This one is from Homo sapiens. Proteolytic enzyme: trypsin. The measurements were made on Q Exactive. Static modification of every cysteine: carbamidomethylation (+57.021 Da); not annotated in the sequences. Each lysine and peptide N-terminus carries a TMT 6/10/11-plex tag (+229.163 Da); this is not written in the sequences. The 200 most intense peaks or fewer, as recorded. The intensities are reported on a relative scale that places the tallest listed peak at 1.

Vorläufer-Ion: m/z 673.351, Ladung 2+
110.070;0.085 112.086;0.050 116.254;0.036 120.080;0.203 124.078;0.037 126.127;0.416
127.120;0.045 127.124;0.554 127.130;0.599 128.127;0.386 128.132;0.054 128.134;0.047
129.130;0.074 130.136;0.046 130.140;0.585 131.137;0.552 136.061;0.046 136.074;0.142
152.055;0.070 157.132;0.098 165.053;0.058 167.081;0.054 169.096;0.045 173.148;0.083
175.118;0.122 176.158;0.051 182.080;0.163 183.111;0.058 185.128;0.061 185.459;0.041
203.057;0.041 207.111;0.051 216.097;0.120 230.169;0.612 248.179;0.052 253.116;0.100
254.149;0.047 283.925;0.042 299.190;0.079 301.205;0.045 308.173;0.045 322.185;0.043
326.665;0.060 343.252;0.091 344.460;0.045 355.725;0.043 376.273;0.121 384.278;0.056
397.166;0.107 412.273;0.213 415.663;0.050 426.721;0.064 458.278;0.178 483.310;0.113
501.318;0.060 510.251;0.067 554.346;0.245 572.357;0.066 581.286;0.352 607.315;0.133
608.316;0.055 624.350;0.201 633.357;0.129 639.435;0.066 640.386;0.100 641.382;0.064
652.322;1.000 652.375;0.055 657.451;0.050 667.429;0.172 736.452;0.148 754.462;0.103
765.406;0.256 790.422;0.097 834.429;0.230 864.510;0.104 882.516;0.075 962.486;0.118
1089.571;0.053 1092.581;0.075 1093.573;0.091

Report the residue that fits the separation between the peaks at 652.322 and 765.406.
Spacing 113.084 -> leucine or isoleucine (L/I), residue mass 113.084.

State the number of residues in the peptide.
10 amino acid residues.

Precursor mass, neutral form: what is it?
By the relation M = (m/z − 1.00728) × 2, M is 1344.687 Da.

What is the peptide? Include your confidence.
S[Phospho]LAALSQIAY - confident, 99%

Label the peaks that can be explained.
652.322: b4 | 230.169: intact tag | 127.130: reporter ion | 130.140: reporter ion | 127.124: reporter ion | 131.137: reporter ion | 126.127: reporter ion | 128.127: reporter ion | 581.286: b3 | 765.406: b5 | 554.346: b4-H3PO4 | 834.429: b6-H2O | 412.273: b2-H3PO4 | 667.429: b5-H3PO4 | 182.080: y1 | 136.074: imm Y | 216.097: internal SQ | 962.486: b7-H2O | 483.310: b3-H3PO4 | 397.166: b1 | 754.462: b6-H3PO4 | 253.116: y2 | 157.132: internal LA-CO | 1093.573: b8 | 882.516: b7-H3PO4 | 129.130: reporter ion | 510.251: b2 | 185.128: internal LA | 128.132: reporter ion | 128.134: reporter ion | 130.136: reporter ion | 127.120: reporter ion

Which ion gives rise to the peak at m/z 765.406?
That's b5 at m/z 765.406, in other words the first 5 residues (SLAAL), charge 1+.